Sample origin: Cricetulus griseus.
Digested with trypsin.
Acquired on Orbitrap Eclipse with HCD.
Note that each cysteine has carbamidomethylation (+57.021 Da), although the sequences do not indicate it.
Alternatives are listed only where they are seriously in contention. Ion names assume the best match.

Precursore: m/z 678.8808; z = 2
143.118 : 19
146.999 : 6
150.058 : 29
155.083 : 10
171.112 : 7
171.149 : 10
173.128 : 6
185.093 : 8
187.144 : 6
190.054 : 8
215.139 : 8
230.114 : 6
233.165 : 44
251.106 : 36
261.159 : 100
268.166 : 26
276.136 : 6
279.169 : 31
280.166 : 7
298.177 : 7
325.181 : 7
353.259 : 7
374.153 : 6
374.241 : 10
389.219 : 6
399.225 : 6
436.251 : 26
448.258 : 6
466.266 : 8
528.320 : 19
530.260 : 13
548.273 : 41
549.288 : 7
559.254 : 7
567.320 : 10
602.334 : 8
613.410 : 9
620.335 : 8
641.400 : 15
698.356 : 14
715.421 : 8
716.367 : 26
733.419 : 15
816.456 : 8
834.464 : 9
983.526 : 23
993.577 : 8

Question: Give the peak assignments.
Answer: 150.058: y(1), 251.106: y(2), 548.273: y(5), 716.367: y(7), 983.526: y(10), 261.159: b(2), 374.241: b(3), 528.320: b(5), 641.400: b(6), 993.577: b(10), 530.260: y(5)-H2O, 698.356: y(7)-H2O, 233.165: a(2), 613.410: a(6), 143.118: internal-GL-CO, 155.083: internal-PG, 171.112: internal-GL, 185.093: internal-PS, 187.144: internal-LT-CO, 215.139: internal-LT, 268.166: internal-IPG, 280.166: internal-PSL-H2O, 298.177: internal-PSL, 399.225: internal-PSLT, 466.266: internal-PAPSL

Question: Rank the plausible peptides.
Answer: IFIPGLPAPSLTM [secure, 99%]

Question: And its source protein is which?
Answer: Anaphase-promoting complex subunit 1 (Anapc1, A0A8C2N0R8), residues 509 to 521; it is shared, with other genes numbering 1.

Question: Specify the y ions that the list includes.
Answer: y1, y2, y5, y7 and y10.

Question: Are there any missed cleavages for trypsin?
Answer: None were missed.